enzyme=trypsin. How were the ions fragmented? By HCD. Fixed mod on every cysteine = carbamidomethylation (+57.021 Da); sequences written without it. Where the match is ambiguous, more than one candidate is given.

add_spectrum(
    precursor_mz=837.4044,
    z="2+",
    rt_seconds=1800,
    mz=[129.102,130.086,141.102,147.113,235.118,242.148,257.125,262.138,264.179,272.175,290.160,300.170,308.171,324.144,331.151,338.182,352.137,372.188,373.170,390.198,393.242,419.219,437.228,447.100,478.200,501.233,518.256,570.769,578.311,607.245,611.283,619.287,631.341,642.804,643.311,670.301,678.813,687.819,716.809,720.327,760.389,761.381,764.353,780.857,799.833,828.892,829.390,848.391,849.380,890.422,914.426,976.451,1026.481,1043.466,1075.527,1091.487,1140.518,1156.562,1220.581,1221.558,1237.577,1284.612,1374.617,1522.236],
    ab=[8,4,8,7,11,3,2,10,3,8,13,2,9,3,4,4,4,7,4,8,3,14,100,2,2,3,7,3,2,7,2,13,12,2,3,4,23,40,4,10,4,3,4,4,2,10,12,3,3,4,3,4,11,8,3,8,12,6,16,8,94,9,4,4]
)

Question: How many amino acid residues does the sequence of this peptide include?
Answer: 13 amino acid residues.

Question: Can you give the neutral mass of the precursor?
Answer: Taking the proton mass 1.00728 off the m/z and then multiplying by 2 gives 1672.794 Da.

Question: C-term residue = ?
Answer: Residue: lysine (K).

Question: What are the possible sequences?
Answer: LWHPNHEELQQDK
Assignment confidence: very high

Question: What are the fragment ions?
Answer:
129.102  y1-H2O
130.086  y1-NH3
147.113  y1
235.118  int. HP
242.148  int. LQ
257.125  int. QQ
262.138  y2
272.175  a2
300.170  b2
324.144  int. WH
372.188  y3-H2O
373.170  y3-NH3
390.198  y3
419.219  b3-H2O
437.228  b3
478.200  int. PNHE
501.233  y4-NH3
518.256  y4
570.769  y9++
607.245  int. PNHEE
619.287  y10++
631.341  y5
642.804  b10++
643.311  b10++ M+1
678.813  y11-H2O++
687.819  y11++
720.327  int. PNHEEL
760.389  y6
764.353  b12++
780.857  y12++
828.892  prec-NH3++
829.390  prec-NH3++ M+1
914.426  b7
1026.481  y8
1043.466  b8
1140.518  y9
1156.562  b9
1237.577  y10
1284.612  b10
1374.617  y11